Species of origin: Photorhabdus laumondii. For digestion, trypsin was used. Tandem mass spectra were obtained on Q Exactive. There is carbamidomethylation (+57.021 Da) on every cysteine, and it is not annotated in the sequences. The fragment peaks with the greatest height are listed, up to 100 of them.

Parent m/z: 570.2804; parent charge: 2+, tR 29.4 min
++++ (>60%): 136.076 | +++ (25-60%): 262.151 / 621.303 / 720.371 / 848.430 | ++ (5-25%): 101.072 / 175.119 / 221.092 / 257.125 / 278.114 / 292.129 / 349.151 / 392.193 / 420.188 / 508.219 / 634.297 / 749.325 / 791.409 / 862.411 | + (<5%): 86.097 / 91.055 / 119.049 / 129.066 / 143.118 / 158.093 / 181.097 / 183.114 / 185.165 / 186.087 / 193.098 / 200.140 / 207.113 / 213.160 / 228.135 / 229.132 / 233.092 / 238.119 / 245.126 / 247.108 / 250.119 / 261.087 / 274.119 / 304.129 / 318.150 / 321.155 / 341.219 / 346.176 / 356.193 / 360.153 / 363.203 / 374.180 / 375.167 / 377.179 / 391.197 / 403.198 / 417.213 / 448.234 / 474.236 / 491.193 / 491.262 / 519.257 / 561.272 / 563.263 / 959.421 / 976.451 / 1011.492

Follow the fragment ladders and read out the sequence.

Precursor neutral mass is 1138.546 Da (m/z 570.2804, charge state 2+).

y series read C-terminus first; origin at water plus a proton (19.018):
y1 175.119: +156.101 = R
y2 262.151: +87.032 = S
y3 377.179: +115.028 = D
y4 508.219: +131.040 = M
y5 621.303: +113.084 = L/I
y6 720.371: +99.068 = V
y7 791.409: +71.038 = A
y8 848.430: +57.021 = G
y9 1011.492: +163.062 = Y
Last y -> MH+ (whole peptide): 128.06 = a mass that would fit Q, or A + G

The b-ion series, read from the N-terminus, with a start of 1.007 (one proton):
b 129.066: +128.059 = a mass that would fit Q, or A + G
b 292.129: +163.063 = Y
b 349.151: +57.022 = G
b 420.188: +71.037 = A
b 519.257: +99.069 = V

Putting the steps together: <128.059>YGAVLMDSR. This is not a full sequence. Any L could be I.

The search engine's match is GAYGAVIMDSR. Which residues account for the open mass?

Gap 128.059 -> GA (128.059)
Calculated mass 1138.544 Da; observed 1138.546 Da.

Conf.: high, 99%
Ions assigned: 86.097 L/I immonium; 101.072 a2; 129.066 b2; 136.076 Y immonium; 158.093 y1-17; 175.119 y1; 185.165 internal-VI-28; 193.098 internal-YG-28; 213.160 internal-VI; 221.092 internal-YG; 228.135 internal-GAV; 245.126 y2-17; 262.151 y2; 274.119 b3-18; 292.129 b3; 321.155 a4; 341.219 internal-GAVI; 349.151 b4; 360.153 y3-17; 377.179 y3; 391.197 internal-YGAV; 392.193 a5; 420.188 b5; 491.193 y4-17; 491.262 a6; 508.219 y4; 519.257 b6; 561.272 parent-18^2+; 621.303 y5; 720.371 y6; 791.409 y7; 848.430 y8; 1011.492 y9